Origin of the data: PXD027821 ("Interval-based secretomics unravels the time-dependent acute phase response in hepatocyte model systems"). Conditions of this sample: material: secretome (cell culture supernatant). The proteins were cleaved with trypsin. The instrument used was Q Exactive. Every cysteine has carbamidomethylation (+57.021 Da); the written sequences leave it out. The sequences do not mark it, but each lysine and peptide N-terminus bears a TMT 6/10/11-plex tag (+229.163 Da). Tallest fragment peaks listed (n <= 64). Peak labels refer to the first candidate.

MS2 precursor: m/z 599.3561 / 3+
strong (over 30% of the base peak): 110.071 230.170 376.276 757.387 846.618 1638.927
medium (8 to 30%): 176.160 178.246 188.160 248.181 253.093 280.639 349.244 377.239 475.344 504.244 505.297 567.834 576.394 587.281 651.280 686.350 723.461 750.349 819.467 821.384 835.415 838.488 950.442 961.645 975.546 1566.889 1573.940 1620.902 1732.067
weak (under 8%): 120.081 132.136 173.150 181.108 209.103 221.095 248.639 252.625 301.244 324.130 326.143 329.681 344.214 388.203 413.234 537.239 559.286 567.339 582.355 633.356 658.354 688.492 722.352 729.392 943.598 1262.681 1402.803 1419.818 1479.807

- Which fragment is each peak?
  cleaved tag at 230.170, y1+ at 376.276, y3+ at 846.618, b6+ at 950.442, y4+ at 961.645, b1+ at 377.239, b5+ at 835.415, b2+ at 505.297, a1+ at 349.244, y8-NH3+ at 1402.803, Imm-F at 120.081, y8+ at 1419.818, b3+ at 633.356, y6++ at 582.355

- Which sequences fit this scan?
  FQQSDDLKK
Chance of being right: 0.99
Lower-ranked matches: none

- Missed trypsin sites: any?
  It contains 1, located after K8.

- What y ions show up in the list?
  y1, y3, y4, y6 and y8.